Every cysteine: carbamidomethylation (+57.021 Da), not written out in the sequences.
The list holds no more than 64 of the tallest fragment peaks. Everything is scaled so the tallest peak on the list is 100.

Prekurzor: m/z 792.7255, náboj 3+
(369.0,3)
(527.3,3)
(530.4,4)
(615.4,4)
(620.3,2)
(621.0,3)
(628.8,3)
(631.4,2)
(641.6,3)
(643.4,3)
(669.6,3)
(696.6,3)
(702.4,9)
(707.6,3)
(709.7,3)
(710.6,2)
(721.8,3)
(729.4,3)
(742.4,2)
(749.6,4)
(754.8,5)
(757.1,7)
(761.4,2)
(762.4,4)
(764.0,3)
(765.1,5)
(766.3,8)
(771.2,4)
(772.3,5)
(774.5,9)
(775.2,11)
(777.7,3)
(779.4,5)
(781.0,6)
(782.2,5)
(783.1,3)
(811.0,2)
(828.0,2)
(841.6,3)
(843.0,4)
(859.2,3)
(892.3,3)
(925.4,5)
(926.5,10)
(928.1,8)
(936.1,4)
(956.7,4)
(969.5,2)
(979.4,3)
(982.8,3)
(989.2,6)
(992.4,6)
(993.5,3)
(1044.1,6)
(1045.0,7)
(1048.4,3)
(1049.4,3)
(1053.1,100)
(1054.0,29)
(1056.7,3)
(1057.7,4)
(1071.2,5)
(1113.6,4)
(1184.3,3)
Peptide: [Acetyl]-ASAPASGDLSDVATTDLMTELLR (strong)
Chemical formula: C99H166N26O39S; Calculated mass: 2375.1526 Da; Source protein: adenylate kinase (KP509_02G077600, A0A8T2VB30); Location: 2-24
Annotated peaks: 1053.1: y20++; 530.4: y4+; 1113.6: b12+; 762.4: y6+; 527.3: b6+; 631.4: y5+

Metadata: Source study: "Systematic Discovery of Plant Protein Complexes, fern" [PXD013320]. This sample is of Ceratopteris richardii origin. Recorded for this sample: run type: fraction series; material: frond extract; extract: native extract, size exclusion chromatography. Enzymatic digestion was performed using trypsin. The instrument was Orbitrap Fusion. Fragment m/z values are accurate only to about 0.5.